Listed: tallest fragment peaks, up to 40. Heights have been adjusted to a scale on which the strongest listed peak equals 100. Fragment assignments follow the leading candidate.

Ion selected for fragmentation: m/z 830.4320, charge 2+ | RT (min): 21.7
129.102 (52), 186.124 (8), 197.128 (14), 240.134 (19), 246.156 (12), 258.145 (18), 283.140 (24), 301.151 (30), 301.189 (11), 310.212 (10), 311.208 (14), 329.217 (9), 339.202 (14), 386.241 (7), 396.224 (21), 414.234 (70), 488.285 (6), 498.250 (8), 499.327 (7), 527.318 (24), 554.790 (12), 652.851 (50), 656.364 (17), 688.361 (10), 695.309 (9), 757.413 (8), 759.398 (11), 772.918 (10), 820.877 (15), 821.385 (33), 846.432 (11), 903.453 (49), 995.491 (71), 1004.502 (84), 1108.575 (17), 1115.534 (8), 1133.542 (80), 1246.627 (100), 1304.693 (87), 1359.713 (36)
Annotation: y2 +AR 246.156 | y4 +LE 488.285 | y6 +AE 688.361 | y7 +A 759.398 | y8 +S 846.432 | y9 +G 903.453 | y10 +T 1004.502 | y11 +E 1133.542 | y12 +L 1246.627 | y13 +I 1359.713 | y15²⁺ +GK 772.918 | b3 +DGK 301.151 | b4 +I 414.234 | b5 +L 527.318 | b6 +E 656.364 | b7 +T 757.413 | y11-H2O 1115.534 | b3-H2O 283.140 | b4-H2O 396.224 | a4 386.241 | a5 499.327 | internal GK 186.124
Leading candidate: DGKILETGSAAELEAR
Confidence in the match: very high, 99%
Lower-ranked matches: none found
Mods: none; Formula: C69H118N20O27; Precursor error: +1.2 ppm; Matched intensity: 58%; Protein match: Amidohydrolase (Amuc_1688, B2UM62); Residues: 34-49; Organism: Akkermansia muciniphila; Observed mass: 1658.849 Da

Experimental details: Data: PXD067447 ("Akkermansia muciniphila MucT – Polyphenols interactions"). The sample was sourced from Akkermansia muciniphila ATCC BAA-835. Sample conditions: strain: MucT (ATCC BAA-835); material: cells; medium: basal medium; treatment: vehicle control; time: 21 h. Protease for the digest: trypsin. Fragmentation was carried out by HCD, with Orbitrap Exploris 480 as the instrument.